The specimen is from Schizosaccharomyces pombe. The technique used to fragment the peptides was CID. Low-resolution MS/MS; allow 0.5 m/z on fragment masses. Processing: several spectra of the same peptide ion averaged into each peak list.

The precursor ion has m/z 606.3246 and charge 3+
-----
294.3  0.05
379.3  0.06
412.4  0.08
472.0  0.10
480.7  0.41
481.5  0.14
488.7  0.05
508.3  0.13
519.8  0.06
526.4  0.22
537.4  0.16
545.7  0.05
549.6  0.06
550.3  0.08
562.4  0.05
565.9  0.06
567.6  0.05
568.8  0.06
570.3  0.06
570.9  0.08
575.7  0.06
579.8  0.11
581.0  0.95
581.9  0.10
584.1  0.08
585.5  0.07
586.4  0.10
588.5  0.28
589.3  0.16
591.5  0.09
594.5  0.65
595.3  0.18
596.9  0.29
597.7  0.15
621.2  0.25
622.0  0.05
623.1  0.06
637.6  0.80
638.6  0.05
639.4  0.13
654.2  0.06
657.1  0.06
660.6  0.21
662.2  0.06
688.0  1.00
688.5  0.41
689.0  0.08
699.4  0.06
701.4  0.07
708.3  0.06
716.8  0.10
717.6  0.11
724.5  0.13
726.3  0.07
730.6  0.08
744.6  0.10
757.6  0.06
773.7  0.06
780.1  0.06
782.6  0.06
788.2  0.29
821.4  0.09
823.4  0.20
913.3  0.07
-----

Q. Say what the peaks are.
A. y5+ 639.4 | y7+ 823.4 | y7++ 412.4 | y8++ 480.7 | y10++ 581.0 | y11++ 637.6 | y12++ 688.0 | y14++ 788.2 | y6-H2O+ 708.3 | y9++ or b10-H2O++ 537.4 | y13++ or b7+ 744.6

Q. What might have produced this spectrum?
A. ELSLTISLHPSYFGPR
Posterior probability: 99%
Close rivals: n/a

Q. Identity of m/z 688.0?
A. Peak m/z 688.0 -> y12++: the last 12 residues (TISLHPSYFGPR), charge 2+.